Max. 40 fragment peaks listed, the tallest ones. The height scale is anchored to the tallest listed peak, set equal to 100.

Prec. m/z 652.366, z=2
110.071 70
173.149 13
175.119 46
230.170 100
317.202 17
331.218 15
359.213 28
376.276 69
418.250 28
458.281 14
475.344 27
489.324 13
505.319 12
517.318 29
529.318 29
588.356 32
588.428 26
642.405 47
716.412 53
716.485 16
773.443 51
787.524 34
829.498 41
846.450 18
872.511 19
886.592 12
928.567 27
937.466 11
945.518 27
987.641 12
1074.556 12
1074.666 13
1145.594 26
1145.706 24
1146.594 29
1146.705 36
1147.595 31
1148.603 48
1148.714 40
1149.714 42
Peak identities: {"175.119": "y1 +R", "846.450": "y7", "945.518": "y8 +V", "359.213": "b1 +[TMT6plex]-E", "458.281": "b2 +V", "529.318": "b3 +A", "642.405": "b4 +L", "773.443": "b5 +M", "872.511": "b6 +V", "331.218": "a1", "230.170": "tag ion"}
Leading candidate: [TMT6plex]-EVALMVQER [firm]
Chemical formula: C53[13C]4H99N14[15N]O17S
Calculated monoisotopic mass: 1302.7169 Da
Backbone bonds with an ion: 7 of 8
Protein: Alpha-aminoadipic semialdehyde dehydrogenase (Aldh7a1, Q9DBF1)
Protein positions: 281-289
Organism: Mus musculus
Observed mass: 1302.717 Da
Likely co-fragmented peptide: [TMT6plex]-STVAQLVK[TMT6plex], charge 2, m/z 652.42; its peaks: y1 376.276, b2 418.250, y2 475.344, b3 517.318, b4 588.356, y3 588.428, b5 716.412, y4 716.485, y5 787.524, b6 829.498, y6 886.592, b7 928.567, y7 987.641

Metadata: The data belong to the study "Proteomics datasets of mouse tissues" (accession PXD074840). Organism: Mus musculus. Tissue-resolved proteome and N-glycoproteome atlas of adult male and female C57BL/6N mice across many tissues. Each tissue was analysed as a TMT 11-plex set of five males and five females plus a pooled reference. Experimental condition: strain: C57BL/6N; sex: male and female mixed in TMT set. The protease here was trypsin. How were the spectra acquired? On Orbitrap Exploris 240, using HCD.